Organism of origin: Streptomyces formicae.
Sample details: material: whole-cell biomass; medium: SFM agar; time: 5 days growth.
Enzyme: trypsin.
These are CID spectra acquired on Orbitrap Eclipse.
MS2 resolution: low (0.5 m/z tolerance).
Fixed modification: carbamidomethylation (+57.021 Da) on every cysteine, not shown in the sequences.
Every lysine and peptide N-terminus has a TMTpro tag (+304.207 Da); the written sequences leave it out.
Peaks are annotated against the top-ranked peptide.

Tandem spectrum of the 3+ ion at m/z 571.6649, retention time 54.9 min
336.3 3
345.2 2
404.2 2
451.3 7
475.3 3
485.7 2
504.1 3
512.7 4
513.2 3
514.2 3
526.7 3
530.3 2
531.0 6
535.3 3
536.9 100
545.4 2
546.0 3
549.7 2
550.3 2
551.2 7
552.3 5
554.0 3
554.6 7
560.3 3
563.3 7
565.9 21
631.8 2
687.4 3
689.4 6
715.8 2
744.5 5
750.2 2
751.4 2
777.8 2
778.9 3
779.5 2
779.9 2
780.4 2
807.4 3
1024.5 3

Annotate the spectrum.
- y1, 451.3
- b9(2+), 631.8
- y2-NH3, 535.3
- a2, 475.3
- precursor-H2O(3+), 565.9

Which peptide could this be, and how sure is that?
{"VVADYTAHTK": 0.99}

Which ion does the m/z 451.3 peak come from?
You are looking at y1 at m/z 451.3, which corresponds to the last residue (K), charge 1+.

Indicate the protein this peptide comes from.
Vitamin B12 ABC transporter, B12-binding component BtuF (KY5_3634, A0A291QAK3), residues 177 to 186.

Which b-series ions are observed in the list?
b9.

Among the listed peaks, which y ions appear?
y1.